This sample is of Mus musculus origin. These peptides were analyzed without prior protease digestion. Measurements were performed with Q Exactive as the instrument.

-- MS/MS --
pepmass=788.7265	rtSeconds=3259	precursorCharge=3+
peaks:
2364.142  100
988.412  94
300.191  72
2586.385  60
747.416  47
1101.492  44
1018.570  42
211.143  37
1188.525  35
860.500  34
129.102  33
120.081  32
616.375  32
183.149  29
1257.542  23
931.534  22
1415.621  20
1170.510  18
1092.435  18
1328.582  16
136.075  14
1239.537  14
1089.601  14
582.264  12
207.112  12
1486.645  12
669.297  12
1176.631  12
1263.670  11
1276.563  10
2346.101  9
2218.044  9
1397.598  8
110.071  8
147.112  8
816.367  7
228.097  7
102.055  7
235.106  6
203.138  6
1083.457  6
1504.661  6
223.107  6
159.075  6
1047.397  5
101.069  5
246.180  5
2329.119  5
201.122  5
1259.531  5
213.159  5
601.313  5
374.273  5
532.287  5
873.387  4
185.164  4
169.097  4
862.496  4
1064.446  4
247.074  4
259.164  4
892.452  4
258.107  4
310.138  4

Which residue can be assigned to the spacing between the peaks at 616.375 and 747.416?
It works out to 131.041, which fits methionine (M) (residue mass 131.040).

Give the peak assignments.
{"147.112": "y(1)", "246.180": "y(2)", "374.273": "y(3)", "616.375": "y(6)", "747.416": "y(7)", "860.500": "y(8)", "931.534": "y(9)", "1018.570": "y(10)", "1089.601": "y(11)", "1176.631": "y(12)", "1263.670": "y(13)", "582.264": "b(4)", "669.297": "b(5)", "816.367": "b(6)", "873.387": "b(7)", "988.412": "b(8)", "1101.492": "b(9)", "1188.525": "b(10)", "1504.661": "b(14)", "2218.044": "b(21)", "129.102": "y(1)-H2O", "1170.510": "b(10)-H2O", "1257.542": "b(11)-H2O", "1328.582": "b(12)-H2O", "1415.621": "b(13)-H2O", "1486.645": "b(14)-H2O", "2364.142": "precursor", "159.075": "internal SA", "201.122": "internal LS", "207.112": "internal SF-CO", "235.106": "internal SF", "120.081": "F immonium", "136.075": "Y immonium"}

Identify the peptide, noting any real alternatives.
- RYFDSFGDLSSASAIMGNAKVK 99%

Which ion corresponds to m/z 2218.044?
The peak at m/z 2218.044 comes from b(21), that is, the first 21 residues (RYFDSFGDLSSASAIMGNAKV), charge 1+.

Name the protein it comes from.
Hemoglobin subunit beta-1 (Hbb-b1, P02088), residues 41 to 62 (not unique: other genes encoding it, 3).

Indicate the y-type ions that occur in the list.
y1, y2, y3, y6, y7, y8, y9, y10, y11, y12 and y13.